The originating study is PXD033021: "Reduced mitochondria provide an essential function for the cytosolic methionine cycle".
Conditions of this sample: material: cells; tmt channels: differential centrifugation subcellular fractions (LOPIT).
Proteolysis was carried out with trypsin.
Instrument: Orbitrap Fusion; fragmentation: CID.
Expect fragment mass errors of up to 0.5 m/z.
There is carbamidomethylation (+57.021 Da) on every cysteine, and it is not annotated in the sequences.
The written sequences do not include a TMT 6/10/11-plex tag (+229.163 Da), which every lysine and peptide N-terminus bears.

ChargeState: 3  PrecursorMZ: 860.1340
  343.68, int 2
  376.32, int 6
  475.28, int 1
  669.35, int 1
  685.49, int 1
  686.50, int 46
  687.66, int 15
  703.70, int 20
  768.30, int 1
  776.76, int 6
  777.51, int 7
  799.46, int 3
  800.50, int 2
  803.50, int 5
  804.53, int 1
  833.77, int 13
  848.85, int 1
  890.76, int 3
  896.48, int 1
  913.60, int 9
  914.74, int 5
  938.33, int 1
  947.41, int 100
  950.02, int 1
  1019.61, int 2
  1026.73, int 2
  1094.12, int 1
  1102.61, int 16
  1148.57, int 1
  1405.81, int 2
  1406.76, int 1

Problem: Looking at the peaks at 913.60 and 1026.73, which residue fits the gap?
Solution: They sit 113.13 apart, and that matches leucine or isoleucine (L/I) (residue mass 113.08).

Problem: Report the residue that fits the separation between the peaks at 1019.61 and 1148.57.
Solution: Observed 128.96, residue mass 129.04, matched to glutamate (E).

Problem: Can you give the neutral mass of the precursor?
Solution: With 1.00728 as the proton mass, (m/z − 1.00728) × 3 = 2577.380 Da.

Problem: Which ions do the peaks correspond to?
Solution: 376.32 -> y(1) +K, 686.50 -> y(4) +PNV, 799.46 -> y(5) +L, 913.60 -> y(6) +N, 1026.73 -> y(7) +I, 803.50 -> b(5), 1019.61 -> b(7) +SE, 1148.57 -> b(8) +E, 1405.81 -> b(10) +QE, 703.70 -> b(10)(2+), 776.76 -> b(11)(2+) +F, 833.77 -> b(12)(2+) +I, 890.76 -> b(13)(2+) +N, 947.41 -> b(14)(2+) +L, 687.66 -> y(4)+i, 800.50 -> y(5)+i, 804.53 -> b(5)+i, 914.74 -> y(6)+i, 1406.76 -> b(10)+i

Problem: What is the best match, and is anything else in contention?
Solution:
1. TMLEVSEEQEFINLPNVK 0.99